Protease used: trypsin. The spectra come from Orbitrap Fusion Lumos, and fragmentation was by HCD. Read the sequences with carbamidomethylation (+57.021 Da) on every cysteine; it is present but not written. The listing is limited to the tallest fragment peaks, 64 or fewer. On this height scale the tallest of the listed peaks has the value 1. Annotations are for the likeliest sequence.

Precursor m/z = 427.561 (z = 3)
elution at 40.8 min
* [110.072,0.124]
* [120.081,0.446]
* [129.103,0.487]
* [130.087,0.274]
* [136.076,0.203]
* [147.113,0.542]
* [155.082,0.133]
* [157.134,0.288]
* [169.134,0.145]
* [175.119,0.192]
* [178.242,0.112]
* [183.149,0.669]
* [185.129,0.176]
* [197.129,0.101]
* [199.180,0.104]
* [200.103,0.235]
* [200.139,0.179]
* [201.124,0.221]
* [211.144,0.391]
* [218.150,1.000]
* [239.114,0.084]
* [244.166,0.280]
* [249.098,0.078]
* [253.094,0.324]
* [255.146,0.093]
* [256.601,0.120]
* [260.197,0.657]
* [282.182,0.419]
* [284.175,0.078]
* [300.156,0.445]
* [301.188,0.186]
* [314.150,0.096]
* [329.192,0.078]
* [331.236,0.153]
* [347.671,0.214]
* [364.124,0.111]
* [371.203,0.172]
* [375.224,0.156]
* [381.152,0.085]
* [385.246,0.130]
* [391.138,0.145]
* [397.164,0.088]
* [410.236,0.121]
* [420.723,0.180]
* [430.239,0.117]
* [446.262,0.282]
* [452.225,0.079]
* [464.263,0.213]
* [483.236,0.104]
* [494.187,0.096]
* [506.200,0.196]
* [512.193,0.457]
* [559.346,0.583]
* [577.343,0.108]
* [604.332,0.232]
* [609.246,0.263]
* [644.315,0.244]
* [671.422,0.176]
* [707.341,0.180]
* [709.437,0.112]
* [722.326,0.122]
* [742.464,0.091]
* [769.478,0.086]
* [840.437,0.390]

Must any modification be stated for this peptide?
No, none.

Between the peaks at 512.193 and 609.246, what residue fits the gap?
They sit 97.053 apart, and that matches proline (P) (residue mass 97.053).

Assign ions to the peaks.
- y1+, 147.113
- y2+, 260.197
- y3+, 375.224
- y4+, 446.262
- y5+, 559.346
- y7+, 769.478
- y7++, 385.246
- b3+, 397.164
- b4+, 512.193
- b4++, 256.601
- b5+, 609.246
- b6+, 722.326
- y1-H2O+, 129.103
- y1-NH3+, 130.087
- b4-H2O+, 494.187
- internal LAD, 300.156
- internal QHD, 381.152
- imm(H), 110.072

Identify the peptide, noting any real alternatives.
MQHDPILADIK, 0.99